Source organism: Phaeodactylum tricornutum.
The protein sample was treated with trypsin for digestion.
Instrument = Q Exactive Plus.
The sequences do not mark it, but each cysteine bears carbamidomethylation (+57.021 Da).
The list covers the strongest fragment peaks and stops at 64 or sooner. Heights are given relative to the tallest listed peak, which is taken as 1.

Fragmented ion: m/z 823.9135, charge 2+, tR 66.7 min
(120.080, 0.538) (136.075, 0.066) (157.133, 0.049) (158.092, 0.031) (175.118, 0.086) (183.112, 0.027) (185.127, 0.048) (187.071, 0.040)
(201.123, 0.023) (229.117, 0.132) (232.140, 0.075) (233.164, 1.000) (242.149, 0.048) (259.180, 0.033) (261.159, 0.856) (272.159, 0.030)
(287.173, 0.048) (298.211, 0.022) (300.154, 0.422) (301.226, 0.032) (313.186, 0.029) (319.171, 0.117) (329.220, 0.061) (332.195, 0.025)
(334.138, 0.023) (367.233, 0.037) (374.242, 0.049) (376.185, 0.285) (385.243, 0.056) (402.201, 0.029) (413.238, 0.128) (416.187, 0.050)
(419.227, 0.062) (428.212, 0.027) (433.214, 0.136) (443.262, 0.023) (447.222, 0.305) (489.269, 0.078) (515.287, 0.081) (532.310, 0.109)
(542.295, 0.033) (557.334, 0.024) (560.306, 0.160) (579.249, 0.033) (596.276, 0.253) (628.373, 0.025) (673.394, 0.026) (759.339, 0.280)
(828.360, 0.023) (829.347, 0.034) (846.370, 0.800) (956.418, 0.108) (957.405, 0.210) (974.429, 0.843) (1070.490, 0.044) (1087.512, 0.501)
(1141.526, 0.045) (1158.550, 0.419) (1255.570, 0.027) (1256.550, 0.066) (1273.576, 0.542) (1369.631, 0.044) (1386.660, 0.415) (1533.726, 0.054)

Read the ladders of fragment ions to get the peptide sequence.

Charge 2+ and m/z 823.9135 put the neutral mass of the precursor at 1645.812 Da.

For the y series, read from the C-terminus and start from water plus a proton (19.018):
y1 175.118: +156.100 = R
y2 232.140: +57.022 = G
y3 319.171: +87.031 = S
y4 433.214: +114.043 = N
y5 596.276: +163.062 = Y
y6 759.339: +163.063 = Y
y7 846.370: +87.031 = S
y8 974.429: +128.059 = Q
y9 1087.512: +113.083 = L/I
y10 1158.550: +71.038 = A
y11 1273.576: +115.026 = D
y12 1386.660: +113.084 = L/I
y13 1533.726: +147.066 = F
Delta mass, final y ion to intact peptide (MH+): 113.09 = L/I

Reading from the N-terminal end, the b series starts at a proton (1.007):
b2 261.159: +260.152 = a gap that could be F + L/I
b3 374.242: +113.083 = L/I
b4 489.269: +115.027 = D
b5 560.306: +71.037 = A
b6 673.394: +113.088 = L/I

With a calculated mass of 1645.810 Da, IFLDALQSYYNSGR is the matched peptide. The steps do not tell L from I, so the letters chosen there are not shown by the ladders.

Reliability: secure
Peak assignments:
120.080  Imm-F
136.075  Imm-Y
157.133  int(AL-CO)
158.092  y1-NH3
175.118  y1
185.127  int(AL)
187.071  int(DA)
201.123  int(LD-CO)
229.117  int(LD)
232.140  y2
233.164  a2
242.149  int(LQ)
261.159  b2
300.154  int(LDA)
313.186  int(ALQ)
319.171  y3
374.242  b3
376.185  int(FLD)
413.238  int(LDAL)
416.187  y4-NH3
428.212  int(DALQ)
433.214  y4
447.222  int(FLDA)
489.269  b4
532.310  a5
542.295  b5-H2O
560.306  b5
579.249  y5-NH3
596.276  y5
673.394  b6
759.339  y6
828.360  y7-H2O
829.347  y7-NH3
846.370  y7
956.418  y8-H2O
957.405  y8-NH3
974.429  y8
1070.490  y9-NH3
1087.512  y9
1141.526  y10-NH3
1158.550  y10
1255.570  y11-H2O
1256.550  y11-NH3
1273.576  y11
1369.631  y12-NH3
1386.660  y12
1533.726  y13